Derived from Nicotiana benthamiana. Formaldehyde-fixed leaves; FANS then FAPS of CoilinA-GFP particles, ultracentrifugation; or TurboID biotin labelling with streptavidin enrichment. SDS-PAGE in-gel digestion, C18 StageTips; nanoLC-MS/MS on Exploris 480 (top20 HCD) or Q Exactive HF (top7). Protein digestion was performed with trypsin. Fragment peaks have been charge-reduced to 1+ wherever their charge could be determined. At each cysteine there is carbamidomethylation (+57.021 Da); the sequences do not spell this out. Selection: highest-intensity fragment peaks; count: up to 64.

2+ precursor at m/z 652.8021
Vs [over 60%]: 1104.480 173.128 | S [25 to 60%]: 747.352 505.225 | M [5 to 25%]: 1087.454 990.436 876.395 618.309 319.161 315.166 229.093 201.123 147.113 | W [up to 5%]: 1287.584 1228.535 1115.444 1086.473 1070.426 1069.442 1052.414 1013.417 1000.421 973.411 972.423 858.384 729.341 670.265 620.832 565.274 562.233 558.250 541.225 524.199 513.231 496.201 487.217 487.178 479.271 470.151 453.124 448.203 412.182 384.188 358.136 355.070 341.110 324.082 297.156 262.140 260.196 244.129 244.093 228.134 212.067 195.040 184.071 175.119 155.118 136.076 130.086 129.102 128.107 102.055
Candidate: SINNEELGEGDK
Certainty: 0.99
Mods: none; Formula: C52H85N15O24; Calculated mass: 1303.5892 Da; Precursor mass error: +0.4 ppm; Share of listed intensity explained: 87%; Cleavages seen: 10 of 11; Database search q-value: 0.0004; Observed mass: 1303.590 Da
Labelled peaks: 173.128 is a2+; 1104.480 is y10+; 505.225 is y5+; 747.352 is y7+; 618.309 is y6+; 1087.454 is y10-NH3+; 990.436 is y9+; 201.123 is b2+; 876.395 is y8+; 319.161 is y3+; 229.093 is int(NN); 147.113 is y1+; 315.166 is b3+; 729.341 is y7-H2O+; 858.384 is y8-H2O+; 129.102 is y1-H2O+; 973.411 is y9-NH3+; 448.203 is y4+; 358.136 is int(NNE); 558.250 is b5+; 262.140 is y2+; 487.178 is int(NNEE); 228.134 is int(IN); 412.182 is b4-NH3+; 244.093 is int(NE); 102.055 is Imm-E; 244.129 is y2-H2O+; 1086.473 is y10-H2O+; 541.225 is b5-NH3+; 130.086 is y1-NH3+; 297.156 is b3-H2O+; 487.217 is y5-H2O+; 972.423 is y9-H2O+; 670.265 is b6-NH3+